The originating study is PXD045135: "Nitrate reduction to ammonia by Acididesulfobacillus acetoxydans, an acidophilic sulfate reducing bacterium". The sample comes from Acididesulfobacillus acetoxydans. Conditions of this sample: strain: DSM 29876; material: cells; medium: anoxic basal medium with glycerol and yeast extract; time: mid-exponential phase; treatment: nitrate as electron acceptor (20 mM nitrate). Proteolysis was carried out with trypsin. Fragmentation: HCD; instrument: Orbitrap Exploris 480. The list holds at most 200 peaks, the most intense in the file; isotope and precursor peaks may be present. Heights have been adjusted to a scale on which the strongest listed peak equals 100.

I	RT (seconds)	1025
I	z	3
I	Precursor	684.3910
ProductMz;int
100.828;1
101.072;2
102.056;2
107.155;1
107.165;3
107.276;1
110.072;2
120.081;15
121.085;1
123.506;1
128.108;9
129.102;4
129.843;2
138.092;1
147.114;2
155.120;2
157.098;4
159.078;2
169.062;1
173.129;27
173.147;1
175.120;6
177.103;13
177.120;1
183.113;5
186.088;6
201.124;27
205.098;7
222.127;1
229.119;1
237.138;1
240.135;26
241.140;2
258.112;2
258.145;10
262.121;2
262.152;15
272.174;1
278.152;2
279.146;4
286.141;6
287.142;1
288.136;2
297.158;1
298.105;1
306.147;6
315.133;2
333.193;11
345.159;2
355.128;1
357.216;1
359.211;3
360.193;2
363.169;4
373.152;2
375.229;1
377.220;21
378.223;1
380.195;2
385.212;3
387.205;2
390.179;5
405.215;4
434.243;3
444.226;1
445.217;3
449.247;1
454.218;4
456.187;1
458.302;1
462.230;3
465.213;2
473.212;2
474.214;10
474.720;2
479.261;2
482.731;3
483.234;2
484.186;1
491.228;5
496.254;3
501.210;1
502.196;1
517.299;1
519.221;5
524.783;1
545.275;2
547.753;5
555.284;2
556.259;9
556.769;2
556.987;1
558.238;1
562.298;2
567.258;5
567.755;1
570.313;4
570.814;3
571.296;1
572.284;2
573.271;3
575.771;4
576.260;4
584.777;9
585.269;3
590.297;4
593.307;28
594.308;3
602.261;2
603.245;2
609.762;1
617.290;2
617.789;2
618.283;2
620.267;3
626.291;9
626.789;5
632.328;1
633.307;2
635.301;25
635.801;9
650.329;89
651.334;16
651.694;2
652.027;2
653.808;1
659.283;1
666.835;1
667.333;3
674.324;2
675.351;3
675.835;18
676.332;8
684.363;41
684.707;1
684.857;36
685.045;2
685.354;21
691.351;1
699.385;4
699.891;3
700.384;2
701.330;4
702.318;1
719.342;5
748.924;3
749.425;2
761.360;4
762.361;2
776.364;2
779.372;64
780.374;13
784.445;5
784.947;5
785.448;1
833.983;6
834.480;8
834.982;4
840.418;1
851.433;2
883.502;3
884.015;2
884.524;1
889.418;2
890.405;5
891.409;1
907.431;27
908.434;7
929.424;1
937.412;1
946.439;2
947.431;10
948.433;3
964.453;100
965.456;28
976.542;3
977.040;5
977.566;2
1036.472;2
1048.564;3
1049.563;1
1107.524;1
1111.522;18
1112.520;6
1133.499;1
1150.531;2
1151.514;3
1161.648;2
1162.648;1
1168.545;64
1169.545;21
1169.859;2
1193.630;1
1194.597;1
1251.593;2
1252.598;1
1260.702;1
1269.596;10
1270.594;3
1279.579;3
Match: VGEVVAVHVIPRPHADVEK
Confidence in the match: 90%
Mods: none; Formula: C92H151N27O26; Explained intensity: 8%; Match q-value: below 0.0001; From protein: BMC domain protein (DEACI_1965, A0A8S0W7Z0); Residues: 67-85; Taxon: Acididesulfobacillus acetoxydans
Peak annotations:
102.056  E immonium
110.072  H immonium
129.102  a(2)
147.114  y(1)
157.098  b(2)
258.145  a(3)
286.141  b(3)
287.142  b(3) 13C
357.216  y(3)-H2O
375.229  y(3)
385.212  b(4)
524.783  y(9)++
699.385  y(12)++
699.891  y(12)++ 13C
748.924  y(13)++
749.425  y(13)++ 13C
784.445  y(14)++
784.947  y(14)++ 13C
785.448  y(14)++ 13C2
833.983  y(15)++
834.480  y(15)++ 13C
834.982  y(15)++ 13C2
883.502  y(16)++
976.542  y(18)++
977.040  y(18)++ 13C
1048.564  y(9)
1049.563  y(9) 13C
1161.648  y(10)
1162.648  y(10) 13C
1260.702  y(11)
Apparently also in the isolation window: VTGFGQEGPYASR (2+, m/z 684.83): y(1) 175.120, b(2) 201.124, y(2) 262.152, b(4) 405.215, y(4) 496.254, b(6) 590.297, y(5) 593.307, y(6) 650.329, b(7) 719.342, b(8) 776.364, y(7) 779.372, y(8) 907.431, y(9) 964.453, b(10) 1036.472, y(10) 1111.522, y(11) 1168.545, y(12) 1269.596